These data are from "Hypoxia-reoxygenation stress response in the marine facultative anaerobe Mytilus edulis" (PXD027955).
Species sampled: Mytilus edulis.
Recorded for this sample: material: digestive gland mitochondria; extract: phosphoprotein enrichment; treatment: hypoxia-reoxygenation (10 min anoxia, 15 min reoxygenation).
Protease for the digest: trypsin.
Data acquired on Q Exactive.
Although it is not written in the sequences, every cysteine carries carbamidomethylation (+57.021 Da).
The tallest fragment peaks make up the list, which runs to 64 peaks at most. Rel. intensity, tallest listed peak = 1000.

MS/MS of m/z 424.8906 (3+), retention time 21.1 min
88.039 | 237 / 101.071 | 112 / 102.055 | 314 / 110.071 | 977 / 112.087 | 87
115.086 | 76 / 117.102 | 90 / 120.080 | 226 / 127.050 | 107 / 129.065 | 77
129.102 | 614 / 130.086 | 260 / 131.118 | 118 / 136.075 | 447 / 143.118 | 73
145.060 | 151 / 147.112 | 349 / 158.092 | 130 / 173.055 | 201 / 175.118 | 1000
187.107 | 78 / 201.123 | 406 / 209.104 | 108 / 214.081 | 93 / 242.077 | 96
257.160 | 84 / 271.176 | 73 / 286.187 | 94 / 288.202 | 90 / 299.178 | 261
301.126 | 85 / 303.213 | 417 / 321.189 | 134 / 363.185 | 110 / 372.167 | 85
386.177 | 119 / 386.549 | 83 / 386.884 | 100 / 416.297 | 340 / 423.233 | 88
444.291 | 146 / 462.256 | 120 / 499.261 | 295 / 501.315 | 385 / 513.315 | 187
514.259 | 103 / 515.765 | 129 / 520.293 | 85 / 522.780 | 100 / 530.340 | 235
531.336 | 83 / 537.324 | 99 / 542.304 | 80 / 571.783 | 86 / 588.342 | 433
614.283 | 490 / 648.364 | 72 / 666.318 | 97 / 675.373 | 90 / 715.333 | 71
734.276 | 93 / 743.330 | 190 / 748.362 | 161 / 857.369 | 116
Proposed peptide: DLRNDENIKR
Confidence in the match: fairly confident, 90%
Competing matches: none
Modifications: none
Calculated monoisotopic mass: 1271.6582 Da
Error: -6.5 ppm
Matched intensity: 42%
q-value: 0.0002
Taxon: Mytilus edulis
Precursor neutral mass: 1271.650 Da
Order taken from the database: R3-N4
Fragment assignments: 175.118 = y(1) | 303.213 = y(2) | 416.297 = y(3) | 530.340 = y(4) | 522.780 = y(8)++ | 386.549 = y(9)+++ | 499.261 = b(4) | 614.283 = b(5) | 743.330 = b(6) | 372.167 = b(6)++ | 857.369 = b(7) | 158.092 = y(1)-NH3 | 286.187 = y(2)-NH3 | 513.315 = y(4)-NH3 | 257.160 = y(4)-NH3++ | 321.189 = y(5)-H2O++ | 88.039 = a(1) | 201.123 = a(2) | 715.333 = a(6) | 386.177 = int. RND | 102.055 = imm(E) | 112.087 = imm(R-NH3) | 386.884 = y(9)+++ M+1
Likely also present: DGSSGGVIR (2+, m/z 424.22): 173.055 = b(2) | 288.202 = y(2) | 444.291 = y(4) | 501.315 = y(5) | 588.342 = y(6) | 675.373 = y(7)